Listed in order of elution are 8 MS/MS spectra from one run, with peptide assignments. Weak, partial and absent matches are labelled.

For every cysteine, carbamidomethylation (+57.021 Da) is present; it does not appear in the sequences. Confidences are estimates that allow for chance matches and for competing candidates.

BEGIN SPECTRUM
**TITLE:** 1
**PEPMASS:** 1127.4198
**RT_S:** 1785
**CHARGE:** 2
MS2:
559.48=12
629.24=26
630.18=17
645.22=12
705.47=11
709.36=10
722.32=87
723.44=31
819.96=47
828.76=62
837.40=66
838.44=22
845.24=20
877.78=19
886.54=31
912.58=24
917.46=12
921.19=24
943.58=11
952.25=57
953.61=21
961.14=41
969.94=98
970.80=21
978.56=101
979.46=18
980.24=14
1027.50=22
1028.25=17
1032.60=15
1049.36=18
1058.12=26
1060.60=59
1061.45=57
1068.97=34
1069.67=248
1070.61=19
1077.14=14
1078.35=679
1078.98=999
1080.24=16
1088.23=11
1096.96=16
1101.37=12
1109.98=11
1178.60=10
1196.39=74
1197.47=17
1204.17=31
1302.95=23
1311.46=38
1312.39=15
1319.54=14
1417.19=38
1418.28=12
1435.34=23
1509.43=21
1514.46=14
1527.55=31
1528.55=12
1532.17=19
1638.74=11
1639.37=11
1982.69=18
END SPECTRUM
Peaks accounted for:
* 629.24 = b6-98
* 722.32 = y5
* 723.44 = y5 iso1
* 828.76 = y13^2
* 837.40 = y6
* 838.44 = y6 iso1
* 845.24 = b8-98
* 886.54 = y14^2
* 952.25 = y7
* 969.94 = y15^2
* 978.56 = y16-98^2
* 1027.50 = y16^2
* 1058.12 = b9
* 1078.35 = parent-98^2
* 1196.39 = y9
* 1197.47 = y9 iso1
* 1204.17 = b11-98
* 1311.46 = y10
* 1312.39 = y10 iso1
* 1417.19 = b12
* 1418.28 = b12 iso1
* 1509.43 = y12-18
* 1527.55 = y12
* 1528.55 = y12 iso1
Potential peptides: {"SLDS(ph)DESEDEDDDYQQKR": "90%", "SLDSDES(ph)EDEDDDYQQKR": "5%"}
Localization is not certain.
Precursor error: +0.9 ppm

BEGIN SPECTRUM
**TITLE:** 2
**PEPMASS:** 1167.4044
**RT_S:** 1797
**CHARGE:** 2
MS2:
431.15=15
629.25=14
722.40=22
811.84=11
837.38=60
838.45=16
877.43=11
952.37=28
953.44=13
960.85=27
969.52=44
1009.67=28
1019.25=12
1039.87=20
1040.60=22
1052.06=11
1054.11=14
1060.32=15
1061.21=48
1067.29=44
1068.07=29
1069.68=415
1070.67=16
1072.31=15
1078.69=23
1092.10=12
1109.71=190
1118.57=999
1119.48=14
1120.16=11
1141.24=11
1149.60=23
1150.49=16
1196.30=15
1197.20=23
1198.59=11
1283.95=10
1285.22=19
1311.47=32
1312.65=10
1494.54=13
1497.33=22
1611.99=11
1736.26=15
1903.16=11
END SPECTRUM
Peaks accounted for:
* 431.15 = y3
* 629.25 = b6-98
* 722.40 = y5
* 837.38 = y6
* 838.45 = y6 iso1
* 952.37 = y7
* 953.44 = y7 iso1
* 960.85 = y15-98^2
* 1009.67 = y15^2
* 1118.57 = parent-98^2
* 1120.16 = b9-18
* 1311.47 = y10
* 1312.65 = y10 iso1
* 1497.33 = b12
Potential peptides: {"SLDS(ph)DES(ph)EDEDDDYQQKR": "80%", "S(ph)LDSDES(ph)EDEDDDYQQKR": "20%"}
Localization is not certain.

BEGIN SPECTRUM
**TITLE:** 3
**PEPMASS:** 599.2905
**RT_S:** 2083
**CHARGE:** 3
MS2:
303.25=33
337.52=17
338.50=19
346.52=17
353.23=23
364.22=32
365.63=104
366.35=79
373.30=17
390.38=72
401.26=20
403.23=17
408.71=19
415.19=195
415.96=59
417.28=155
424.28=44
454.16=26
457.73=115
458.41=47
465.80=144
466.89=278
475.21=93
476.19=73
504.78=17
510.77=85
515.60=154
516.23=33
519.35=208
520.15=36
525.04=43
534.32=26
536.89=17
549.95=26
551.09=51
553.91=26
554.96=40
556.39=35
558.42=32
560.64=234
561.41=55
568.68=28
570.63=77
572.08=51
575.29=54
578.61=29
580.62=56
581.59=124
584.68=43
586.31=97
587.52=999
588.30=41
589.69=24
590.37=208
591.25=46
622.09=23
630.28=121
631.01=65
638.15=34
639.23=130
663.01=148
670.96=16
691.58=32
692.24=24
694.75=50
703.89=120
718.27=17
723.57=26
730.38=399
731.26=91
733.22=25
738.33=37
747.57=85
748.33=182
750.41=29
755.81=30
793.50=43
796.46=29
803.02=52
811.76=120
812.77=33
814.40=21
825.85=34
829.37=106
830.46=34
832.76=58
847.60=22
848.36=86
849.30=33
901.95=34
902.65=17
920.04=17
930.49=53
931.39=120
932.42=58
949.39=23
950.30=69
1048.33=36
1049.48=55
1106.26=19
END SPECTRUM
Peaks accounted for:
* 303.25 = y2
* 390.38 = y3
* 454.16 = b4
* 475.21 = b9^2 or y9^2
* 519.35 = y4
* 554.96 = b12-98^2
* 590.37 = y5
* 591.25 = y5 iso1
* 630.28 = b13-18^2
* 638.15 = b6
* 639.23 = b13^2
* 663.01 = y13-18^2
* 703.89 = b14^2
* 730.38 = y7-18
* 731.26 = y7-18 iso1
* 747.57 = b15^2
* 748.33 = y7
* 811.76 = b16^2
* 848.36 = b8
* 849.30 = b8 iso1
* 931.39 = b9-18 or y9-17
* 949.39 = b9
Potential peptides: {"KASS(ph)PSPLTVGTAESQR": "45%", "KASSPS(ph)PLTVGTAESQR": "35%", "KAS(ph)SPSPLTVGTAESQR": "15%"}
Localization is not certain.

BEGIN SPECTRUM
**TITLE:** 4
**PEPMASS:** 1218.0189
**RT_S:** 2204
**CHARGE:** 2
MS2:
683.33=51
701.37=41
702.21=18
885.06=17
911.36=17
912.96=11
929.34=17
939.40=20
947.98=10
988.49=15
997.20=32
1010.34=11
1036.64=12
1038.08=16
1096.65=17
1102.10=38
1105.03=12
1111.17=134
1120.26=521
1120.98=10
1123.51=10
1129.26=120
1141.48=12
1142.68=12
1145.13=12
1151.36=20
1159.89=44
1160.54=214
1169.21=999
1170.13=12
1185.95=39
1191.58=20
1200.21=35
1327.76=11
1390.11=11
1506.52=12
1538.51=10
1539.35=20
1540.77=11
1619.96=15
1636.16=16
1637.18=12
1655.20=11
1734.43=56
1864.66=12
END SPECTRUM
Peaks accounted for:
* 683.33 = y6-18
* 701.37 = y6
* 702.21 = y6 iso1
* 997.20 = y18-98^2
* 1169.21 = parent-98^2
* 1734.43 = b16
Potential peptides: {"GSAEGS(ph)S(ph)DEEGKLVIDEPAKEK": "50%", "GS(ph)AEGSS(ph)DEEGKLVIDEPAKEK": "30%", "GS(ph)AEGS(ph)SDEEGKLVIDEPAKEK": "5%"}
Localization is not certain.

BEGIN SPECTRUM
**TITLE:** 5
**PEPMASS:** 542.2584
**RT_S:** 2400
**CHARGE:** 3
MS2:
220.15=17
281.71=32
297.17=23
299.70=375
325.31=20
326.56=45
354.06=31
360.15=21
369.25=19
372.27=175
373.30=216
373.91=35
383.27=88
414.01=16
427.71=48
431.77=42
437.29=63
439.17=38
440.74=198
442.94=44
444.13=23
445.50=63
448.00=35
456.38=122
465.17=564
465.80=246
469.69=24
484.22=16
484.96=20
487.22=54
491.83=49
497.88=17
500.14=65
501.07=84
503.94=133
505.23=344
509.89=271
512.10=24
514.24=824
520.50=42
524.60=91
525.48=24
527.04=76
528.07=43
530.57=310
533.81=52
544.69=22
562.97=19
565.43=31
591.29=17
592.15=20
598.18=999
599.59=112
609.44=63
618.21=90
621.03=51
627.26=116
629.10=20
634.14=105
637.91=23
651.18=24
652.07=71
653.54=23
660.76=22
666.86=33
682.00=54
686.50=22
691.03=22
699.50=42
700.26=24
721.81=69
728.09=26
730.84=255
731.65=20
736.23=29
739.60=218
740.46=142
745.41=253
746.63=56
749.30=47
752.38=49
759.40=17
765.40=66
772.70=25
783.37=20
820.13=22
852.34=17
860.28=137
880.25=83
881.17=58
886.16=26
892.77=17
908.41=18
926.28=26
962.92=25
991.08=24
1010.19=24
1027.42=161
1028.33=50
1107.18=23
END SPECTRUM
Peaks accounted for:
* 299.70 = y5^2
* 372.27 = y3
* 373.30 = y6^2
* 383.27 = b7^2
* 440.74 = b8^2
* 465.17 = b9-98^2
* 487.22 = y8^2
* 501.07 = y4
* 505.23 = b9-18^2
* 509.89 = parent-98^3
* 514.24 = b9^2
* 530.57 = y9^2
* 598.18 = y5
* 618.21 = b11-18^2
* 627.26 = b11^2 or b12-98^2
* 634.14 = b6-18
* 691.03 = b13-98^2
* 730.84 = b13-18^2
* 745.41 = y6
* 765.40 = b7
* 860.28 = y7
* 880.25 = b8
* 881.17 = b8 iso1
* 1027.42 = b9
* 1028.33 = b9 iso1
Potential peptides: {"KTS(ph)PASLDFPEPQK": "80%", "KT(ph)SPASLDFPEPQK": "15%"}
Localization is not certain.

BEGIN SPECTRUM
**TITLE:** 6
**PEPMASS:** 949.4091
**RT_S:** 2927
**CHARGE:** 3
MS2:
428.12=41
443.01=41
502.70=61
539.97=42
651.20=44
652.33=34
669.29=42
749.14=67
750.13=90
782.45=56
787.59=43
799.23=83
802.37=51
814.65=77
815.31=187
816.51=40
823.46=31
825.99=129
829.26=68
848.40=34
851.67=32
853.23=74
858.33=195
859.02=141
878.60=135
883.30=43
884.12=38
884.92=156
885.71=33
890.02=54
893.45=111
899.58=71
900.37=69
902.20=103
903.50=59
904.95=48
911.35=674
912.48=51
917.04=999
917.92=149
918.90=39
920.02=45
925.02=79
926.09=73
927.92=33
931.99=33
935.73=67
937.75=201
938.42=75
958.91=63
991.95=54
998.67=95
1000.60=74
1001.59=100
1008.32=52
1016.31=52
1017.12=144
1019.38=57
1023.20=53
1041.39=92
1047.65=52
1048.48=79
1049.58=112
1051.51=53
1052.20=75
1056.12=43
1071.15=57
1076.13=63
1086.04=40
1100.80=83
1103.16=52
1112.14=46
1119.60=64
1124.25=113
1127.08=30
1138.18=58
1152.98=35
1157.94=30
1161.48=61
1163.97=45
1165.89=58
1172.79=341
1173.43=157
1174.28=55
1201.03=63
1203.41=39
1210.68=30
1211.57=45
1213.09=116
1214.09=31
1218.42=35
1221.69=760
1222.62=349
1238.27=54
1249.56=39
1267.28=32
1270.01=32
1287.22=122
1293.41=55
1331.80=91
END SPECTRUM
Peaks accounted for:
* 815.31 = b7
* 816.51 = b7 iso1
* 902.20 = b15^2 or y15^2
* 917.04 = parent-98^3
* 1000.60 = b17-98^2
* 1049.58 = b17^2
* 1124.25 = y20-98^2
* 1173.43 = y20^2
* 1221.69 = y21^2
* 1287.22 = y22^2
Potential peptides: {"WSMPELAEVEENKKMS(ph)QPGS(ph)PSPK": "55%", "WSMPELAEVEENKKMS(ph)QPGSPS(ph)PK": "20%", "WSMPELAEVEENKKMSQPGS(ph)PS(ph)PK": "10%"}
Localization is not certain.

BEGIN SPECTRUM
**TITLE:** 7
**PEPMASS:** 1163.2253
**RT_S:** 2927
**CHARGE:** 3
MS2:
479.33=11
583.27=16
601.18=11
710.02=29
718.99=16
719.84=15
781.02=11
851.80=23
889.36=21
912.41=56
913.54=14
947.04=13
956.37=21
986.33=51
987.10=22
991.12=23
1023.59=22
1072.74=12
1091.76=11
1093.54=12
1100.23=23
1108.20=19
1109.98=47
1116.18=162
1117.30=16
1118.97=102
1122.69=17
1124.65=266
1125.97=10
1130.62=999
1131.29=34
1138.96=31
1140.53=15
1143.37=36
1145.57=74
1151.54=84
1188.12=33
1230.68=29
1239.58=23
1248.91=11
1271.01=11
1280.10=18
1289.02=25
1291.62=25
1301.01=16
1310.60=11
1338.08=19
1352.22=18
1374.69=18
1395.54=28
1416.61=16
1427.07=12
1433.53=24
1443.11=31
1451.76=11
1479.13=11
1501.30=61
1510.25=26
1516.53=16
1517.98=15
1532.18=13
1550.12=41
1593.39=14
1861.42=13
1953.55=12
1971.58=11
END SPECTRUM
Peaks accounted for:
* 710.02 = y12-98^2
* 912.41 = b8
* 913.54 = b8 iso1
* 1100.23 = b20^2
* 1130.62 = parent-98^3
* 1289.02 = y22^2
* 1395.54 = b25-98^2
* 1501.30 = b27-98^2
* 1550.12 = b27^2
Potential peptides: {"(ac)-SYGRPPPDVEGMTSLKVDNLTYRTS(ph)PDTLR": "55%", "(ac)-SYGRPPPDVEGMTSLKVDNLT(ph)YRTSPDTLR": "15%", "(ac)-SYGRPPPDVEGMTS(ph)LKVDNLTYRTSPDTLR": "10%"}
Localization is not certain.

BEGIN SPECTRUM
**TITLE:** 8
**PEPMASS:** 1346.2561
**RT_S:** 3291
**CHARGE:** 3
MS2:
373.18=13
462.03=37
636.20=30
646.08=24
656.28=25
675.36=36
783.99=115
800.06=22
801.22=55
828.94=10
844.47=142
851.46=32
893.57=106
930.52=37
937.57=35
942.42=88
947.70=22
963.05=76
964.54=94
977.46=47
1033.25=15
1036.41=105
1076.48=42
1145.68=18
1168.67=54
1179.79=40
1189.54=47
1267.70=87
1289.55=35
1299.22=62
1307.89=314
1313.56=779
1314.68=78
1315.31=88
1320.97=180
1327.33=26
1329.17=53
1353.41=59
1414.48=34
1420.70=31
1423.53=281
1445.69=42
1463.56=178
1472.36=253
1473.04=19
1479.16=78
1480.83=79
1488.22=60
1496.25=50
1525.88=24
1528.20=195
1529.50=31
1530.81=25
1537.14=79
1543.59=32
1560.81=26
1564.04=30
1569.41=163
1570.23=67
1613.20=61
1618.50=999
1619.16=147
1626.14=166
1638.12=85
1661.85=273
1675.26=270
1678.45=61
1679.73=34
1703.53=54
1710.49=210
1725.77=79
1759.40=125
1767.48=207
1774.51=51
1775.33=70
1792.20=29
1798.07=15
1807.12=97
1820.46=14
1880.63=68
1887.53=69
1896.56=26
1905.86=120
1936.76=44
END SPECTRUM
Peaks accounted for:
* 844.47 = y7-98
* 893.57 = y15-98^2
* 942.42 = y7
* 964.54 = b8
* 1076.48 = b9-17
* 1313.56 = parent-98^3
* 1414.48 = y11
* 1420.70 = b12
* 1445.69 = y12-98
* 1463.56 = y23-18^2
* 1472.36 = y23^2
* 1488.22 = y24-98^2
* 1528.20 = y24-18^2
* 1537.14 = y24^2
* 1543.59 = y12
* 1560.81 = y13-98
* 1618.50 = y25^2
* 1626.14 = y26-98^2
* 1661.85 = y27-98^2 or b14-17
* 1675.26 = y26^2
* 1710.49 = y27^2
* 1775.33 = y29-98^2
Potential peptides: {"FEIINAIYEPTEEECEWKPDEEDEVS(ph)EELKEK": "99%"}
Precursor error: +2.0 ppm

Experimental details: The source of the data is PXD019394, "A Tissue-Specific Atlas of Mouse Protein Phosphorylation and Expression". Material from Mus musculus was analysed. The sample: run type: fraction series; material: testis; extract: phosphopeptides, SCX-IMAC enrichment; fraction: 9. For digestion, trypsin was used. Spectra were acquired by CID fragmentation; the instrument was LTQ Orbitrap. Expect fragment mass errors of up to 0.5 m/z.